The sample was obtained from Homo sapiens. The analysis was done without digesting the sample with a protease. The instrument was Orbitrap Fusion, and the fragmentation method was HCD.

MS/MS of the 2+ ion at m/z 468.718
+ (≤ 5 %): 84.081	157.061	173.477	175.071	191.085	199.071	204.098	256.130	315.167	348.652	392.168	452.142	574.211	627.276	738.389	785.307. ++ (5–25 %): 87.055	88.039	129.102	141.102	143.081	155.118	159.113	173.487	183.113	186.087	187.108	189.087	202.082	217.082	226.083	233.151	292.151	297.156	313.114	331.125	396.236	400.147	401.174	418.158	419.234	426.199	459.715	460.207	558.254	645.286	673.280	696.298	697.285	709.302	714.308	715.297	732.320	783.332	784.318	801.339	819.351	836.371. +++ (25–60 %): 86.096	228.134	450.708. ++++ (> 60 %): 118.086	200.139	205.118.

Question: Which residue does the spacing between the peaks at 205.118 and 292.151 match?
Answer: The spacing of 87.033 matches serine (S), whose residue mass is 87.032.

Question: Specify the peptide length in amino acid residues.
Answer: 9 residues long.

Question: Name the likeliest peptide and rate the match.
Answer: NISENSSSV - 99%

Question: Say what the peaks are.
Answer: 86.096 (imm. L/I); 87.055 (a1); 118.086 (y1); 157.061 (internal SS-H2O); 175.071 (internal SS); 187.108 (y2-H2O); 189.087 (internal SE-CO); 199.071 (internal SE-H2O); 200.139 (a2); 202.082 (internal NS); 205.118 (y2); 217.082 (internal SE); 228.134 (b2); 292.151 (y3); 297.156 (b3-H2O); 313.114 (internal SEN-H2O); 315.167 (b3); 331.125 (internal SEN); 418.158 (internal SENS); 426.199 (b4-H2O); 459.715 (prec-H2O²⁺); 460.207 (prec-NH3²⁺); 558.254 (b5); 627.276 (b6-H2O); 645.286 (b6); 709.302 (y7); 714.308 (b7-H2O); 715.297 (b7-NH3); 732.320 (b7); 801.339 (b8-H2O); 819.351 (b8)

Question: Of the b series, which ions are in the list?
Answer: b2, b3, b5, b6, b7 and b8.

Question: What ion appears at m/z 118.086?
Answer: m/z 118.086 is assigned as y1, that is, the last residue (V), charge 1+.